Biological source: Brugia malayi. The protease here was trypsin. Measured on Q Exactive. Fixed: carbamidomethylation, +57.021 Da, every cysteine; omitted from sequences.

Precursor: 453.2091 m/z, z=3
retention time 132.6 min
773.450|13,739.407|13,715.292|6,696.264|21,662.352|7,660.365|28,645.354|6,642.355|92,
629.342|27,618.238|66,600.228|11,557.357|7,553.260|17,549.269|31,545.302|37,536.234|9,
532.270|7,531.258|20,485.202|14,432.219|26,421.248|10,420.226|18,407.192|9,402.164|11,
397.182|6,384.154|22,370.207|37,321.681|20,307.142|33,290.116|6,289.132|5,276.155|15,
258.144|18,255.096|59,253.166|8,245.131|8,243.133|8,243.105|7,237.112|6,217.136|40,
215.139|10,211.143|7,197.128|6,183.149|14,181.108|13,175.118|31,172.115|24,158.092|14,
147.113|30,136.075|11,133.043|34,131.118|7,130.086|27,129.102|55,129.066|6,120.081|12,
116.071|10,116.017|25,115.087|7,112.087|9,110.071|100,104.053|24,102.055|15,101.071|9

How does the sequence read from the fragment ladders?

The precursor's neutral mass is 1356.605 Da, given m/z 453.2091 and charge 3+.

Stepping through the y ions from the C-terminus, beginning from water plus a proton (19.018):
y1 147.113: +128.095 = K
y2 307.142: +160.029 = C(+57.02)
y3 420.226: +113.084 = L/I
y4 549.269: +129.043 = E
y5 662.352: +113.083 = L/I
End of the y ladder to MH+: 695.26 = a gap of unknown composition

From a start of one proton (1.007), the b ions read from the N-terminal end:
b ion 407.192: +406.185 = a gap of unknown composition
b ion 536.234: +129.042 = E
b ion 696.264: +160.030 = C(+57.02)

These steps get as far as [gap 406.185]ECLELCK, leaving the gaps open. I and L are not distinguished.

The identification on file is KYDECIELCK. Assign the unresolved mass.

406.185 Da is KYD, whose residues add up to 406.185.
Peptide mass: 1356.605 Da (calculated).

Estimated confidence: secure
Fragment assignments:
147.113,y1
307.142,y2
420.226,y3
549.269,y4
662.352,y5
407.192,b3
536.234,b4
696.264,b5
129.102,y1-H2O
130.086,y1-NH3
289.132,y2-H2O
290.116,y2-NH3
531.258,y4-H2O
102.055,imm. E
133.043,imm. C(cam)
136.075,imm. Y